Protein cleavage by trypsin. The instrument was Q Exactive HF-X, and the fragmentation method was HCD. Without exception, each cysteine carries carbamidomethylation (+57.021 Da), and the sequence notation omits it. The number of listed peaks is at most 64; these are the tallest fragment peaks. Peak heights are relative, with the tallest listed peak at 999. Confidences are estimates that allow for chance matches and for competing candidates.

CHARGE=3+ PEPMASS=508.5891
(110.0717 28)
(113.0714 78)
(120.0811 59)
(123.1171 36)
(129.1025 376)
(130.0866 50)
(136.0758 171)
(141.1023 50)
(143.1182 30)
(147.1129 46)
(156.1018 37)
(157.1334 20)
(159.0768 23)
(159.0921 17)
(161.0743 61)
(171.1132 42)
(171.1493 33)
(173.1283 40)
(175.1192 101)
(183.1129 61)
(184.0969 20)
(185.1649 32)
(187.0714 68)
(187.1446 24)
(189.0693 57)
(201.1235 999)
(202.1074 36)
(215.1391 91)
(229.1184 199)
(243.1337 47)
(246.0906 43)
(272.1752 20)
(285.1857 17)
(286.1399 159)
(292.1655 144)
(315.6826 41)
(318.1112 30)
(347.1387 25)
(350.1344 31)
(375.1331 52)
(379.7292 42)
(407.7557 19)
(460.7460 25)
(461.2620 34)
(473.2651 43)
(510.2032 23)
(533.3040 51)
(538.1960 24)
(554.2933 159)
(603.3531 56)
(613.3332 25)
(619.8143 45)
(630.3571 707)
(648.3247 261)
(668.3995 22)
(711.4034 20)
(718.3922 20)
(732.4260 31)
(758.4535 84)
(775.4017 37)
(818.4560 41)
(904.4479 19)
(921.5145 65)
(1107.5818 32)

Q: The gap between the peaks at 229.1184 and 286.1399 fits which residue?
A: The residue matching the gap of 57.0215 is glycine (G), residue mass 57.0215.

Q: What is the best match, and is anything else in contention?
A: DLGMGEYKPGSTIR, secure, 99%

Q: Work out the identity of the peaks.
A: y_1+ = 175.1192; y_5+ = 533.3040; y_6+ = 630.3571; y_6++ = 315.6826; y_7+ = 758.4535; y_7++ = 379.7292; y_8+ = 921.5145; y_8++ = 461.2620; y_10+ = 1107.5818; y_10++ = 554.2933; y_11++ = 619.8143; y_12++ = 648.3247; b_2+ = 229.1184; b_3+ = 286.1399; y_6-NH3+ = 613.3332; a_2+ = 201.1235; int LG-CO = 143.1182; int GE-CO = 159.0768; int GM-CO = 161.0743; int LG = 171.1132; int GE = 187.0714; int TI-CO = 187.1446; int GM = 189.0693; int TI = 215.1391; int GMG = 246.0906; int YK = 292.1655; int MGE = 318.1112; int GEY = 350.1344; int GMGE = 375.1331; imm. Y = 136.0758